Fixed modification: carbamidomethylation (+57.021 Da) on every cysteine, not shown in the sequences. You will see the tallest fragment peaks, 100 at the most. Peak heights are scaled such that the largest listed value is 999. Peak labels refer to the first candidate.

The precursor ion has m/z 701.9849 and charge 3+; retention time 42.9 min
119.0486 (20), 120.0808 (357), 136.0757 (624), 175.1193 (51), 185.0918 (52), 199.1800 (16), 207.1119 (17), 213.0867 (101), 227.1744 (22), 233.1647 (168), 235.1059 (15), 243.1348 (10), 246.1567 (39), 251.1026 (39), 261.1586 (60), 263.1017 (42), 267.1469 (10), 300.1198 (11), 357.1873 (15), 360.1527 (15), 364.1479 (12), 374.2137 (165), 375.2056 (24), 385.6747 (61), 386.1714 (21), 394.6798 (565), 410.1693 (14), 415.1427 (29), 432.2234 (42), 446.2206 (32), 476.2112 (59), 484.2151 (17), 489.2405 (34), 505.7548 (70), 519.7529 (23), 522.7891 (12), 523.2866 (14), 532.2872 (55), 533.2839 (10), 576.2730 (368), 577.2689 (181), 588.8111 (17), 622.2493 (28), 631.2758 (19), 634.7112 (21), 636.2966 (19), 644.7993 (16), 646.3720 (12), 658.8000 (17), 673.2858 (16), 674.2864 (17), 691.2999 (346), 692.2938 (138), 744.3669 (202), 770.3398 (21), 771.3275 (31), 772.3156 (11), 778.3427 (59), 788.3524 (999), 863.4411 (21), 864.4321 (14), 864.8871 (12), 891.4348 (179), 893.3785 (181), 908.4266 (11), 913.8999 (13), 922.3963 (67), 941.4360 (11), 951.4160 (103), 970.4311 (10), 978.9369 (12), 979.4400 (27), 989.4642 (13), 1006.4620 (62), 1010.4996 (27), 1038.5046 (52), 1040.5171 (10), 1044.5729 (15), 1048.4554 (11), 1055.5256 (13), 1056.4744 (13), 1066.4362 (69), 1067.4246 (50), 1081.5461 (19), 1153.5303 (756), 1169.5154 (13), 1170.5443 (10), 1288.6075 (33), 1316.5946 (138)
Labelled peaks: 175.1193 = y1, 246.1567 = y2, 374.2137 = y3, 489.2405 = y4, 576.2730 = y5, 691.2999 = y6, 788.3524 = y7, 394.6798 = y7^2, 951.4160 = y8, 476.2112 = y8^2, 1066.4362 = y9, 864.8871 = y14^2, 922.3963 = y15^2, 978.9369 = y16^2, 261.1586 = b2, 532.2872 = b4, 744.3669 = b6, 891.4348 = b7, 446.2206 = b7^2, 1038.5046 = b8, 519.7529 = b8^2, 1153.5303 = b9, 577.2689 = b9^2, 1316.5946 = b10, 658.8000 = b10^2, 357.1873 = y3-NH3, 673.2858 = y6-H2O, 770.3398 = y7-H2O, 771.3275 = y7-NH3, 385.6747 = y7-H2O^2, 970.4311 = y16-NH3^2, 233.1647 = a2, 863.4411 = a7, 185.0918 = internal PD-CO, 213.0867 = internal PD, 235.1059 = internal DF-CO, 263.1017 = internal DF, 300.1198 = internal PDS, 360.1527 = internal PDF, 410.1693 = internal DFF, 415.1427 = internal PDSD, 484.2151 = internal DRPD, 622.2493 = internal PDFFD, 120.0808 = immonium F, 136.0757 = immonium Y, 979.4400 = y16^2 M+1
First choice: FLDRPDFFDYPDSDQAR
Conf.: almost certain, 99%
Mods: none
Mass error: -0.2 ppm
Matched intensity: 84%
Bonds covered: 15 of 16
Neutral mass: 2102.933 Da
Order not shown by the fragments: P5-D6

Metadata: Sample details: run type: standard. Precursors were fragmented using HCD. These are synthetic peptides, not a digest.